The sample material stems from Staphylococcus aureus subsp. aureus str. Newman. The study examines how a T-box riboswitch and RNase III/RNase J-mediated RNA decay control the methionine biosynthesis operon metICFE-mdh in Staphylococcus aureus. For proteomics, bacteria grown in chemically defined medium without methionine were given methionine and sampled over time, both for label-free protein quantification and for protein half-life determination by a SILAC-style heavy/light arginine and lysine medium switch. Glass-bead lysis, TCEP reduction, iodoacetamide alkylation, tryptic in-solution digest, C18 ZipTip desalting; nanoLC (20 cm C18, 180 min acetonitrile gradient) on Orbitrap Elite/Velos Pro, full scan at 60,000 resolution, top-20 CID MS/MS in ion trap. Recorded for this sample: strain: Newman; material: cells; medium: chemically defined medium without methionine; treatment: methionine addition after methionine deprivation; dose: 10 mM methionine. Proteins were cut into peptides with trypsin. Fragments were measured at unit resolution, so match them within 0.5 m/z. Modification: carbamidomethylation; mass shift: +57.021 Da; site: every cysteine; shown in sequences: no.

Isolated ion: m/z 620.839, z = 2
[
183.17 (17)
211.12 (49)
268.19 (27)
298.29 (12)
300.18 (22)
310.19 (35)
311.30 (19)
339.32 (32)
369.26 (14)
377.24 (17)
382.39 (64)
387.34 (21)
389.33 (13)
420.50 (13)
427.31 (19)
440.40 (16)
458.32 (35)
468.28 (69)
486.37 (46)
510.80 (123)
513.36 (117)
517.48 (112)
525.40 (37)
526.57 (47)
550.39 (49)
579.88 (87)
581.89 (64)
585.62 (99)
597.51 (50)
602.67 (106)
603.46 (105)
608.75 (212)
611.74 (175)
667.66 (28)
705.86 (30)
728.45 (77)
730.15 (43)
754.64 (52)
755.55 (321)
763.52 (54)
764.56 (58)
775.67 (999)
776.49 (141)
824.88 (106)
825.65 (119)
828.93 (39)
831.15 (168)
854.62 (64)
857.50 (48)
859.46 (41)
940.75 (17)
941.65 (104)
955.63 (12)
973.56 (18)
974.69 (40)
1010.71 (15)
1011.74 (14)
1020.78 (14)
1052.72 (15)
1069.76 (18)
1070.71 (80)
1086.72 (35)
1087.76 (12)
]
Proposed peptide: VAESVELMNLK[+8.0142]
Conf.: confident, 99%
Monoisotopic mass: 1239.6624 Da
Bonds covered: 8 of 10
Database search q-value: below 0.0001
Protein: Lipoyl synthase (lipA, A6QFD6)
Neutral mass: 1239.663 Da
Peak annotations: 268.19: y2 | 300.18: b3 | 369.26: b4-H2O | 382.39: y3 | 387.34: b4 | 458.32: a5 | 468.28: b5-H2O | 486.37: b5 | 513.36: y4 | 597.51: b6-H2O | 611.74: precursor-H2O(2+) | 728.45: b7 | 755.55: y6 | 854.62: y7 | 859.46: b8 | 941.65: y8 | 973.56: b9 | 1070.71: y9 | 1086.72: b10 | 1087.76: b10 M+1